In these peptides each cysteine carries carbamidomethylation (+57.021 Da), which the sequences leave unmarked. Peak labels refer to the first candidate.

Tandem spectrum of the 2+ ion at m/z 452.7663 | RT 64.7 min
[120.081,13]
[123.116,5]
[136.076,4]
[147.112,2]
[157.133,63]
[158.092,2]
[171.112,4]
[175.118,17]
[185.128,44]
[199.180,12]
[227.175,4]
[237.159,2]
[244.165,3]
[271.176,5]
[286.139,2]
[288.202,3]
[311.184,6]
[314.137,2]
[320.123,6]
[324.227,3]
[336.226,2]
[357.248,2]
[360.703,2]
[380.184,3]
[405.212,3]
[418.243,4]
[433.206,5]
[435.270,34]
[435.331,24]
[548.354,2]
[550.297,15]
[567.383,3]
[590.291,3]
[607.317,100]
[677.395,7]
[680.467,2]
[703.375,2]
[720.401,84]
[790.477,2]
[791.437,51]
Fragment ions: 120.08 is immonium F; 157.13 is a2; 158.09 is y1-NH3; 171.11 is IG internal; 175.12 is y1; 185.13 is b2; 271.18 is y2-NH3; 286.14 is IGD internal; 288.20 is y2; 320.12 is GDF internal; 360.70 is y6 2+; 418.24 is y3-NH3; 433.21 is IGDF internal; 435.27 is y3; 550.30 is y4; 590.29 is y5-NH3; 607.32 is y5; 703.38 is y6-NH3; 720.40 is y6; 791.44 is y7
Call: LAIGDFLR [99%]
Modifications: none; Elemental formula: C42H69N11O11; Calculated monoisotopic mass: 903.5178 Da; Precursor mass error: +0.3 ppm; Matched intensity: 83%; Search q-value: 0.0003; Protein match: Dipeptidyl peptidase 3 (LOC116306260, A0A6P8IXL7); Precursor neutral mass: 903.518 Da

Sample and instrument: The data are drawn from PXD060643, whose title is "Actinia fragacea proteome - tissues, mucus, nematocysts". The sample was taken from Actinia fragacea. The sample: material: nematocysts; extract: SDT buffer protein extract, trypsin digest. Proteins were cut into peptides with trypsin. Spectrometer: Q Exactive HF.